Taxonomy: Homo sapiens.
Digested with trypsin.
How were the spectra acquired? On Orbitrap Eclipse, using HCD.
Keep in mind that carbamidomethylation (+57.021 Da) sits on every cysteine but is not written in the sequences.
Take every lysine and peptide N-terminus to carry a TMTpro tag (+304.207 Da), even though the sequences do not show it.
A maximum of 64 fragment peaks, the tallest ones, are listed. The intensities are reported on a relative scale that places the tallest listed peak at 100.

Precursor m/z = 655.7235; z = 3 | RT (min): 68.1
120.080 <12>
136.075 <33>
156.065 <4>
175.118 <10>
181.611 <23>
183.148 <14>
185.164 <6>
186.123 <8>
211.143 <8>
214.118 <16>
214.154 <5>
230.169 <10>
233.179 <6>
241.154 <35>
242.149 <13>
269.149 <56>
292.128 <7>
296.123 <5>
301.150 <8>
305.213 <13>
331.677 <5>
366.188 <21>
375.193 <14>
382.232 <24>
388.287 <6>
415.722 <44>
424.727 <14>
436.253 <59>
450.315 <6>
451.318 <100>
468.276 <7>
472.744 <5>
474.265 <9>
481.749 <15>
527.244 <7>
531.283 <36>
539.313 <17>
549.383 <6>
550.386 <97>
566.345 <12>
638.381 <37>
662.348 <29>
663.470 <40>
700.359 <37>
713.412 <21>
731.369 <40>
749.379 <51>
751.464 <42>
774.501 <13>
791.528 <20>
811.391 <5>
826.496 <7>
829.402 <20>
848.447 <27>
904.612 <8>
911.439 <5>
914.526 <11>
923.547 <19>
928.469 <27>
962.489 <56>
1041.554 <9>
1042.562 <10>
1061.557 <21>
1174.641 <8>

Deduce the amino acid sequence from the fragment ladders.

The neutral mass is 1964.149 Da for the 3+ precursor at m/z 655.7235.

y ladder, starting at 19.018 for water plus a proton, read from the C-terminus:
y1 451.318: +432.300 = K(+304.21)
y2 550.386: +99.068 = V
y3 663.470: +113.084 = L/I
y4 791.528: +128.058 = Q
y5 904.612: +113.084 = L/I
Intact peptide (MH+) less the final y ion: 1060.54 = an unread stretch

b ladder from the N-terminus, baseline proton = 1.007:
b1 436.253: +435.246 = M with the terminal +304.21
b3 662.348: +226.095 = a gap, perhaps E + P
b4 749.379: +87.031 = S
b5 848.447: +99.068 = V
b6 962.489: +114.042 = N
b7 1061.557: +99.068 = V
b8 1174.641: +113.084 = L/I

Putting the steps together: M<226.095>SVNVLQLVK. This is not a full sequence. Mass does not tell L from I, so L stands for either.

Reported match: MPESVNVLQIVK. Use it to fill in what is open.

- PE: calculated 226.095, observed 226.095
Peptide mass: 1964.163 Da (calculated).

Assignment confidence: secure, 99%
Assigned peaks: 451.318 = y1, 550.386 = y2, 663.470 = y3, 791.528 = y4, 904.612 = y5, 436.253 = b1, 662.348 = b3, 749.379 = b4, 848.447 = b5, 962.489 = b6, 1061.557 = b7, 1174.641 = b8, 774.501 = y4-NH3, 731.369 = b4-H2O, 186.123 = int(VN-CO), 214.118 = int(VN), 214.154 = int(LQ-CO), 242.149 = int(LQ), 301.150 = int(SVN), 527.244 = int(PESVN), 305.213 = cleaved tag